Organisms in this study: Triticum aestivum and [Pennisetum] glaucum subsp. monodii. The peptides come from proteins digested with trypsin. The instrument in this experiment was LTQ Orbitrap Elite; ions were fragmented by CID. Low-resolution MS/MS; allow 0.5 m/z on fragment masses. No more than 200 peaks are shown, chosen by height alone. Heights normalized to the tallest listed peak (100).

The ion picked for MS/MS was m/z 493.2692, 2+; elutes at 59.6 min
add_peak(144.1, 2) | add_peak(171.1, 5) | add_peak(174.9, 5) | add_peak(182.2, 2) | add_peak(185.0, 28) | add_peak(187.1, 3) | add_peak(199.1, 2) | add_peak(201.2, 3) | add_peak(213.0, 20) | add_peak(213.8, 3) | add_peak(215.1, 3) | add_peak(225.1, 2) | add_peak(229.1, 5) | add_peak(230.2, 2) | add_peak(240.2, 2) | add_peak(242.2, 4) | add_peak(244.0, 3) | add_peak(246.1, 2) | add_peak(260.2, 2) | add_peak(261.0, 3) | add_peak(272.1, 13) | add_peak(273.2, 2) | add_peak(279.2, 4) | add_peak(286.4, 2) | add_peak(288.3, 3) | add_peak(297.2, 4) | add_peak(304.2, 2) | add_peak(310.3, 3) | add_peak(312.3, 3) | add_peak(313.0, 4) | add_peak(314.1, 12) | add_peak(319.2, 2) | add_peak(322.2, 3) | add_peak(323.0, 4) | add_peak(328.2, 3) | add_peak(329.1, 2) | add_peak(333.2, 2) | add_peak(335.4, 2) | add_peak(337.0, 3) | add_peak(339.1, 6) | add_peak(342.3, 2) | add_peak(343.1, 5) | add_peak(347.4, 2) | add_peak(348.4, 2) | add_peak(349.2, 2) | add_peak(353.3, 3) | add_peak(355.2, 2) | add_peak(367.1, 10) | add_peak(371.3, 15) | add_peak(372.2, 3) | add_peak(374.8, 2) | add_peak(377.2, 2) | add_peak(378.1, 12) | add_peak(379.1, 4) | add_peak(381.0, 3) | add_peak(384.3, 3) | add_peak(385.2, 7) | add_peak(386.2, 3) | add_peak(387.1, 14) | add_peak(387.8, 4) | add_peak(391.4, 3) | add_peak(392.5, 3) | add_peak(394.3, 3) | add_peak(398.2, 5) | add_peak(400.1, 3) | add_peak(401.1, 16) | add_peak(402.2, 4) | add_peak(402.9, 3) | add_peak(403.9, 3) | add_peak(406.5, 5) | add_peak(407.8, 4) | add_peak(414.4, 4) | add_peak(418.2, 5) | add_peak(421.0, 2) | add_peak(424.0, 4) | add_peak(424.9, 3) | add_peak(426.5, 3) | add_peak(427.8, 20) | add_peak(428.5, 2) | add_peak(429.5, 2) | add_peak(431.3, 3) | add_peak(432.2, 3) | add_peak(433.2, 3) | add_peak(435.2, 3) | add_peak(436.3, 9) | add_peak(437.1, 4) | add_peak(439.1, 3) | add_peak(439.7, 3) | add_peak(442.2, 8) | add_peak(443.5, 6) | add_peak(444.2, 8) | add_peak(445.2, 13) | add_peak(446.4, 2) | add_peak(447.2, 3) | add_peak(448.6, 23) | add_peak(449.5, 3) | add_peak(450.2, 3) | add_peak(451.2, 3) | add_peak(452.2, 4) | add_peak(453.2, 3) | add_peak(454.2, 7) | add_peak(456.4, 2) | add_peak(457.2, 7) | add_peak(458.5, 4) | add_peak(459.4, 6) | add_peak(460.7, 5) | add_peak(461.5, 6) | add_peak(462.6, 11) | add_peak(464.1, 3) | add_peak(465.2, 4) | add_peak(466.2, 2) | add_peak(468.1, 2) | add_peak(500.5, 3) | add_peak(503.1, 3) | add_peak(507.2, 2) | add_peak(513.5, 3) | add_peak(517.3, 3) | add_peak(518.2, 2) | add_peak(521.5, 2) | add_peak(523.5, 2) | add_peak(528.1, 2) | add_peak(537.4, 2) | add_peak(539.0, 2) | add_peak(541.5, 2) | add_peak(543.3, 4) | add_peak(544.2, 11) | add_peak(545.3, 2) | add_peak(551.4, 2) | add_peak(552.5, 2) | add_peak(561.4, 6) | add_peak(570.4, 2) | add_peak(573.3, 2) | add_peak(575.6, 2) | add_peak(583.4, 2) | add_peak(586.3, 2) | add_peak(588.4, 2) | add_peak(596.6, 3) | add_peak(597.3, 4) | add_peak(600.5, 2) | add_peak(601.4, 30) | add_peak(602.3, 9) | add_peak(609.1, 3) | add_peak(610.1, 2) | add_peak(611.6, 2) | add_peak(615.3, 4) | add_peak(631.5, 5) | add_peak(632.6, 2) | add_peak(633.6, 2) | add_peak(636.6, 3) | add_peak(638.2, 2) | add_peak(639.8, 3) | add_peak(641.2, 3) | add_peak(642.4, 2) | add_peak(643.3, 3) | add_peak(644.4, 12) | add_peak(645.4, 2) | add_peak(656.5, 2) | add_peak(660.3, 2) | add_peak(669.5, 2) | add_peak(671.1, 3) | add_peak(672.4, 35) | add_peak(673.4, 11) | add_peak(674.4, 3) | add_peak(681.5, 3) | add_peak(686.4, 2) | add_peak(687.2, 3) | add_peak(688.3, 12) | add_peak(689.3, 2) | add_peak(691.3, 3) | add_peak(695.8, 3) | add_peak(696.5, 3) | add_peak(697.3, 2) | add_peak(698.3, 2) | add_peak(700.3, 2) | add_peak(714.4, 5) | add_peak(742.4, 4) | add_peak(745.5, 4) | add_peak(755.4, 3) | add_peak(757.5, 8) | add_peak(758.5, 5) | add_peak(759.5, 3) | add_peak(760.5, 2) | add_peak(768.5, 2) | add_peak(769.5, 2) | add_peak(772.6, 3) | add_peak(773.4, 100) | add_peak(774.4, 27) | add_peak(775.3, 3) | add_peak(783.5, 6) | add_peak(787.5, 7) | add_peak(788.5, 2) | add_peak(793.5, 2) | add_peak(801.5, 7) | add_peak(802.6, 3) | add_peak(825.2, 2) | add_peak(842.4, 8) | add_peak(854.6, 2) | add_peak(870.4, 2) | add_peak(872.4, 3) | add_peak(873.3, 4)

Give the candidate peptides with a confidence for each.
1) LVTADDVPR (0.99)

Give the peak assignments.
272.1 y2
314.1 b3
371.3 y3
372.2 y3 13C
427.8 y8-H2O^2
597.3 b6-H2O
601.4 y5
602.3 y5 13C
615.3 b6
672.4 y6
673.4 y6 13C
714.4 b7
773.4 y7
774.4 y7 13C
793.5 b8-H2O

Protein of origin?
Cytochrome P450 (CFC21_073633, A0A9R1KVD9, Triticum aestivum), residues 380 to 388; the same sequence is also encoded elsewhere (other genes: 6).

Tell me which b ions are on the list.
b3, b6 and b7.